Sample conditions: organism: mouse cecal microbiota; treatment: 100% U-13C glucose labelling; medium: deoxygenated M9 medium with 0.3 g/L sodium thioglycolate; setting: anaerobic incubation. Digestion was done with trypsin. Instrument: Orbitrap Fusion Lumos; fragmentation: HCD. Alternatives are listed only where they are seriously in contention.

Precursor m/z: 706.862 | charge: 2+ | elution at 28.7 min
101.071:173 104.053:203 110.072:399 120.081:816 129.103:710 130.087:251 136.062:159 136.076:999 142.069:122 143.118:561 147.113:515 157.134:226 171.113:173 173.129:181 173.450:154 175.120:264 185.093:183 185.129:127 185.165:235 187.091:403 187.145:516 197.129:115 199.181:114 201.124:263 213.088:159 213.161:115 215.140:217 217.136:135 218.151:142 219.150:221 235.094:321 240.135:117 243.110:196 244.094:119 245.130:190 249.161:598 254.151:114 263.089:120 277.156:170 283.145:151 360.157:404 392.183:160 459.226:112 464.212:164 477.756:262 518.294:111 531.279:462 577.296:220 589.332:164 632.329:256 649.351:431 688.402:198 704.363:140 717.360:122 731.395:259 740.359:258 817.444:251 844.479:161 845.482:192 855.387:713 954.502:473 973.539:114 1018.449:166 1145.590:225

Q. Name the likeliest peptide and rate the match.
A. DPFVHEVAGNSLK
Assignment confidence: 99%
Next best: none found

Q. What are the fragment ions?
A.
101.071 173 unassigned
104.053 203 unassigned
110.072 399 imm. H
120.081 816 imm. F
129.103 710 y_1-H2O+
130.087 251 y_1-NH3+
136.062 159 unassigned
136.076 999 unassigned
142.069 122 unassigned
143.118 561 unassigned
147.113 515 y_1+
157.134 226 unassigned
171.113 173 unassigned
173.129 181 unassigned
173.450 154 unassigned
175.120 264 unassigned
185.093 183 a_2+
185.129 127 unassigned
185.165 235 unassigned
187.091 403 unassigned
187.145 516 unassigned
197.129 115 unassigned
199.181 114 unassigned
201.124 263 unassigned
213.088 159 b_2+
213.161 115 unassigned
215.140 217 unassigned
217.136 135 unassigned
218.151 142 unassigned
219.150 221 unassigned
235.094 321 unassigned
240.135 117 unassigned
243.110 196 int. AGN
244.094 119 unassigned
245.130 190 unassigned
249.161 598 unassigned
254.151 114 unassigned
263.089 120 unassigned
277.156 170 unassigned
283.145 151 unassigned
360.157 404 b_3+
392.183 160 unassigned
459.226 112 b_4+
464.212 164 unassigned
477.756 262 y_9++
518.294 111 y_5+
531.279 462 unassigned
577.296 220 unassigned
589.332 164 y_6+
632.329 256 unassigned
649.351 431 y_12++
688.402 198 y_7+
704.363 140 unassigned
717.360 122 unassigned
731.395 259 unassigned
740.359 258 unassigned
817.444 251 y_8+
844.479 161 unassigned
845.482 192 unassigned
855.387 713 unassigned
954.502 473 y_9+
973.539 114 unassigned
1018.449 166 unassigned
1145.590 225 unassigned

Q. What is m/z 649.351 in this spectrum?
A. Peak m/z 649.351 -> y_12++: the last 12 residues (PFVHEVAGNSLK), charge 2+.

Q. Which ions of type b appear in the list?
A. b2, b3 and b4.